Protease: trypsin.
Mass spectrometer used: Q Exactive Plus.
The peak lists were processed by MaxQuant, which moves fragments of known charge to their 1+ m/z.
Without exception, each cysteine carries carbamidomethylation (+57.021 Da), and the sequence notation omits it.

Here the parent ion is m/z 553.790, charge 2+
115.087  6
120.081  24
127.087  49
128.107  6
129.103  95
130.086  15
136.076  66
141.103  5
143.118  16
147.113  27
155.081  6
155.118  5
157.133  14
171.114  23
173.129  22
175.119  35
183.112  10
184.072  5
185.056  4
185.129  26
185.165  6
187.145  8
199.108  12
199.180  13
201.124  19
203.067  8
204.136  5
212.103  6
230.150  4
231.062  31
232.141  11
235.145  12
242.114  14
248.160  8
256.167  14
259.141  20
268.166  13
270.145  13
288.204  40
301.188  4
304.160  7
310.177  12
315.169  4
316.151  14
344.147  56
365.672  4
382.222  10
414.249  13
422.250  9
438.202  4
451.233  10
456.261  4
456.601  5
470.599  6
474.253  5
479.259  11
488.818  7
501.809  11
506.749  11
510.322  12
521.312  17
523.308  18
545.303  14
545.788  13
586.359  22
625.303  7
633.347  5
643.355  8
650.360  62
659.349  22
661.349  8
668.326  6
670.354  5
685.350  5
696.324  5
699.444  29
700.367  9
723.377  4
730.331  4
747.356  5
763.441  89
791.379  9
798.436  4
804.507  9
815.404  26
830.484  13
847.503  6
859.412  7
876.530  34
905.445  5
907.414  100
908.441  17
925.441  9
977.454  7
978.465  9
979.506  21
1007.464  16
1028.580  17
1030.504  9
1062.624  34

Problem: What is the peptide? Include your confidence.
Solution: DDIIEVM(+15.99)KK
Match probability: 98%

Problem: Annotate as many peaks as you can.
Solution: 129.103 -> y1-H2O; 130.086 -> y1-NH3; 147.113 -> y1; 203.067 -> a2; 231.062 -> b2; 316.151 -> a3; 344.147 -> b3; 382.222 -> y6 2+; 422.250 -> y3; 521.312 -> y4; 586.359 -> y5-CH4SO; 650.360 -> y5; 685.350 -> b6; 699.444 -> y6-CH4SO; 763.441 -> y6; 876.530 -> y7

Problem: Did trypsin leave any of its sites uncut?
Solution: 1, C-terminal to K8.

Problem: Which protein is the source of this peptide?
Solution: DNA-directed RNA polymerase subunit beta (rpoB, A0A3R8YZ93), residues 423 to 431 (other genes whose proteins hold it: 1).

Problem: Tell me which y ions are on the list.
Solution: y1, y3, y4, y5, y6 and y7.